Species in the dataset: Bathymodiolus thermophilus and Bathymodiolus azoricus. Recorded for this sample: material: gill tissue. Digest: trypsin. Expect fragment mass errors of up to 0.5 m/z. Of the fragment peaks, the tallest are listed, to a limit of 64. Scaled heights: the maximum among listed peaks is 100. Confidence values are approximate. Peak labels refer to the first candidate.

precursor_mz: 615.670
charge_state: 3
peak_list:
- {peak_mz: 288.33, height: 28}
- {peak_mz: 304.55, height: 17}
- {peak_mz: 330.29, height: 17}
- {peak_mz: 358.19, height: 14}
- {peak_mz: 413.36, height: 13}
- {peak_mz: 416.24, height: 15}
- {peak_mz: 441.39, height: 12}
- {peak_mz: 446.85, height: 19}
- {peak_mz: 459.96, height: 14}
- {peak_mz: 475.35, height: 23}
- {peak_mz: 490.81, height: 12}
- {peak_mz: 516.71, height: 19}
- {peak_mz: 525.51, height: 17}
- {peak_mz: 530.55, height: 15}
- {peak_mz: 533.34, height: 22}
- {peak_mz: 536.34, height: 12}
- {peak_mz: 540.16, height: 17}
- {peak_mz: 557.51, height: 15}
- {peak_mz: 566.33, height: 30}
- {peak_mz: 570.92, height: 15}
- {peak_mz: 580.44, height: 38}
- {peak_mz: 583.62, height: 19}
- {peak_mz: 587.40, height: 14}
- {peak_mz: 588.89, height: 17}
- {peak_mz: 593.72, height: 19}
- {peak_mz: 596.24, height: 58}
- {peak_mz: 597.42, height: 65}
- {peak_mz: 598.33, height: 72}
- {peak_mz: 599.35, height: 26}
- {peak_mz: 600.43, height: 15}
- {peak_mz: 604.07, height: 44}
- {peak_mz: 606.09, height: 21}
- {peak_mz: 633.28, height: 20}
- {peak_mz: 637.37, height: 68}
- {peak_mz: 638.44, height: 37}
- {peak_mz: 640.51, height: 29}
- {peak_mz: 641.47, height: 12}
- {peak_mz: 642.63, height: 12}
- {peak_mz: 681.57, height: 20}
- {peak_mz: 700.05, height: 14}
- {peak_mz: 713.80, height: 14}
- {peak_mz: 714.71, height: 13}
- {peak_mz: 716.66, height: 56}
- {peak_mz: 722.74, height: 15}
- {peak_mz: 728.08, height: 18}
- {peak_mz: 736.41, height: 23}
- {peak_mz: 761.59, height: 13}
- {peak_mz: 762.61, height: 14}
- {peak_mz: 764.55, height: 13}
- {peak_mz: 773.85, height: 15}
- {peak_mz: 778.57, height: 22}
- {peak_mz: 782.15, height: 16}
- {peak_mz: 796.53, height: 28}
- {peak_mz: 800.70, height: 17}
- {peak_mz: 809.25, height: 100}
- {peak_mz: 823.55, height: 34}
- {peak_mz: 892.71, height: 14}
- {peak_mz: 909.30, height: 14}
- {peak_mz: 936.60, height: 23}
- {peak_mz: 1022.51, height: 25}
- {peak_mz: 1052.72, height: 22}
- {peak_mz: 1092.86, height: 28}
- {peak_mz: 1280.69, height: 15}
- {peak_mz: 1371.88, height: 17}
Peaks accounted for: y2 +LR = 288.33, y4 +M[Oxidation]M = 566.33, y5 +A = 637.37, y6 +V = 736.41, y7 +S = 823.55, y8 +L = 936.60, y9^2+ +I = 525.51, y13^2+ = 716.66, y15^2+ +AN = 809.25, b8 = 796.53, b13^2+ = 640.51, y8-H2O^2+ = 459.96, b12-H2O^2+ = 596.24, y5 isotope = 638.44
Sequence: DIANPLATILSVAM[Oxidation]MLR
Confidence: more likely than not, 70%
Competing matches: DIANPLATILSVAMM[Oxidation]LR, less likely, 15%; DLANPLATILSVAMM[Oxidation]LR, less likely, 10%